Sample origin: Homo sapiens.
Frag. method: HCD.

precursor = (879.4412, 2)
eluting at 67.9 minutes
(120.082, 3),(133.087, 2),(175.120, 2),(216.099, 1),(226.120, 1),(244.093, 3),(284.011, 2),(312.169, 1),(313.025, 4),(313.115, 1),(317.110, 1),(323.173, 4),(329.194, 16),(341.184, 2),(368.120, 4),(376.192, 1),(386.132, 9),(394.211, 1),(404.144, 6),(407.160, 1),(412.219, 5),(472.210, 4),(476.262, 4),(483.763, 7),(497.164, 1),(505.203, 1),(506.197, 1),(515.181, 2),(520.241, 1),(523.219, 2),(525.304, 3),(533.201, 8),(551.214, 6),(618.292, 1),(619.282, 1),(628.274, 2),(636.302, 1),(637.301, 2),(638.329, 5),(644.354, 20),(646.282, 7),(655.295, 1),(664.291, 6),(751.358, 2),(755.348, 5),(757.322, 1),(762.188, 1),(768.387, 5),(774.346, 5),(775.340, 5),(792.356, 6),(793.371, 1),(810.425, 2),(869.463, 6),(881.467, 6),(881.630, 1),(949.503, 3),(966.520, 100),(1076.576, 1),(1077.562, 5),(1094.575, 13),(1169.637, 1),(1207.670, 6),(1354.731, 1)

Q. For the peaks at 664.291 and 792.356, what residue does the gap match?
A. For a gap of 128.065, the match is glutamine (Q), with residue mass 128.059.

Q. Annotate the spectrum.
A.
mz,ion
120.082,immonium F
175.120,y1
226.120,internal QP
312.169,y3-NH3
317.110,internal GGSD
323.173,internal QPP
329.194,y3
386.132,b5-H2O
394.211,internal PQPA
404.144,b5
407.160,internal GSDF
476.262,y4
483.763,y9^2
523.219,a6
533.201,b6-H2O
551.214,b6
636.302,a7
638.329,internal PPQPAF
644.354,y6
646.282,b7-H2O
664.291,b7
774.346,b8-H2O
775.340,b8-NH3
792.356,b8
869.463,y8
949.503,y9-NH3
966.520,y9
1077.562,y10-NH3
1094.575,y10
1207.670,y11
1354.731,y12

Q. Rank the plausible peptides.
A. SGGSDFLQPPQPAFPGR - 99%